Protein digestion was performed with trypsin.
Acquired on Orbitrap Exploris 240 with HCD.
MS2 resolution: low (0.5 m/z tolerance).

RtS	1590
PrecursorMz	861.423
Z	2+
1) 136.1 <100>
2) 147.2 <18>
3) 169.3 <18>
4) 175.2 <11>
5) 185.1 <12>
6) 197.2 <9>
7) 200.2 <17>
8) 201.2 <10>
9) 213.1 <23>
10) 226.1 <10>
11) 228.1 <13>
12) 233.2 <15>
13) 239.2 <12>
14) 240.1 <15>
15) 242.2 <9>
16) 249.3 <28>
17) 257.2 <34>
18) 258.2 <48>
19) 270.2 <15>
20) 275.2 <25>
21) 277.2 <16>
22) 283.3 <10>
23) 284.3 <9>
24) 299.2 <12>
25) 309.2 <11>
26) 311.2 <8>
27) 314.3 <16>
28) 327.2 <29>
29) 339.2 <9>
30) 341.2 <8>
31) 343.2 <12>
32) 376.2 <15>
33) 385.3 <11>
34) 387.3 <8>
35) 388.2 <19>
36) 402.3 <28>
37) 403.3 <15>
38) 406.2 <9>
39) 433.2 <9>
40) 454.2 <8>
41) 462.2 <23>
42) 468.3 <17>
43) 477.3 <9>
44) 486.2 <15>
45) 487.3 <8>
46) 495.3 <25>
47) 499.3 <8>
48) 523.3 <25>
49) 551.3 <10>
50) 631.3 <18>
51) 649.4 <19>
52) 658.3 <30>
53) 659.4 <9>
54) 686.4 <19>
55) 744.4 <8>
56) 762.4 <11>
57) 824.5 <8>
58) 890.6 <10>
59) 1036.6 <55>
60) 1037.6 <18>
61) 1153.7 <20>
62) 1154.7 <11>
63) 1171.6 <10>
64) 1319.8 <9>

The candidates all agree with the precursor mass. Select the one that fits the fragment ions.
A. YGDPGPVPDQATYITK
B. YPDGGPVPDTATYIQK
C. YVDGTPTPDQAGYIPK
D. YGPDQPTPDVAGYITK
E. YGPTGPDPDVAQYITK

B

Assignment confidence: almost certain
Fragment assignments: 147.2 [y1], 233.2 [a2], 257.2 [y2-18], 258.2 [y2-17], 275.2 [y2], 376.2 [b3], 388.2 [y3], 433.2 [b4], 462.2 [a5], 551.3 [y4], 658.3 [a7], 686.4 [b7], 824.5 [y7], 1036.6 [y9], 1037.6 [y9 13C], 1171.6 [b12]